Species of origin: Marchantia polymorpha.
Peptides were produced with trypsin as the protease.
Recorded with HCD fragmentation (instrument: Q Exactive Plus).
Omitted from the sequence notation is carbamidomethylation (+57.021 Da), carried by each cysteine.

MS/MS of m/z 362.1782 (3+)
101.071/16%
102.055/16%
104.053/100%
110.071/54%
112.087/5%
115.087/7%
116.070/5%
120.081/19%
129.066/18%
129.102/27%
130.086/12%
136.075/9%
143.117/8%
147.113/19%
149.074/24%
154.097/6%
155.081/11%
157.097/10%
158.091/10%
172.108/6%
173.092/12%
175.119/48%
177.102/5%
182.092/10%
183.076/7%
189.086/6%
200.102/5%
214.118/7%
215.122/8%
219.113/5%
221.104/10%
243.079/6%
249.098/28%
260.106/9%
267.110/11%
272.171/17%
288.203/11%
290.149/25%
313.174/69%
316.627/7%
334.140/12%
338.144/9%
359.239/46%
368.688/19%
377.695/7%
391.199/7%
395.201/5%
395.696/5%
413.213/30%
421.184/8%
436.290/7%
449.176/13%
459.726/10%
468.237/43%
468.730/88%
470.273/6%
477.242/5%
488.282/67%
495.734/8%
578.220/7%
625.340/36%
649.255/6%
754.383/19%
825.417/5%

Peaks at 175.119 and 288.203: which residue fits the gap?
The observed gap, 113.084, agrees with the residue mass of leucine or isoleucine (L/I), 113.084.

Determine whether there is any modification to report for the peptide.
No.

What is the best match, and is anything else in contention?
  MQAEHEALR (confidence 99%)

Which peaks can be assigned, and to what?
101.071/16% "immonium Q"
102.055/16% "immonium E"
104.053/100% "immonium M"
110.071/54% "immonium H"
112.087/5% "immonium R-NH3"
115.087/7% "?"
116.070/5% "?"
120.081/19% "?"
129.066/18% "?"
129.102/27% "?"
130.086/12% "?"
136.075/9% "?"
143.117/8% "?"
147.113/19% "?"
149.074/24% "?"
154.097/6% "?"
155.081/11% "?"
157.097/10% "?"
158.091/10% "y1-NH3"
172.108/6% "internal QA-CO"
173.092/12% "?"
175.119/48% "y1"
177.102/5% "?"
182.092/10% "?"
183.076/7% "?"
189.086/6% "?"
200.102/5% "internal QA"
214.118/7% "?"
215.122/8% "?"
219.113/5% "?"
221.104/10% "?"
243.079/6% "b2-NH3"
249.098/28% "internal EH-H2O"
260.106/9% "b2"
267.110/11% "internal EH"
272.171/17% "?"
288.203/11% "y2"
290.149/25% "?"
313.174/69% "y5²⁺"
316.627/7% "?"
334.140/12% "?"
338.144/9% "internal AEH"
359.239/46% "y3"
368.688/19% "y6-H2O²⁺"
377.695/7% "y6²⁺"
391.199/7% "?"
395.201/5% "?"
395.696/5% "?"
413.213/30% "y7²⁺"
421.184/8% "?"
436.290/7% "?"
449.176/13% "?"
459.726/10% "?"
468.237/43% "y8-H2O²⁺"
468.730/88% "y8-NH3²⁺"
470.273/6% "y4-H2O"
477.242/5% "y8²⁺"
488.282/67% "y4"
495.734/8% "?"
578.220/7% "?"
625.340/36% "y5"
649.255/6% "?"
754.383/19% "y6"
825.417/5% "y7"

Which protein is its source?
AAA+ ATPase domain-containing protein (AXG93_1154s1590, A0A176WS87), residues 164 to 172; the same sequence is also encoded elsewhere (other genes: 1).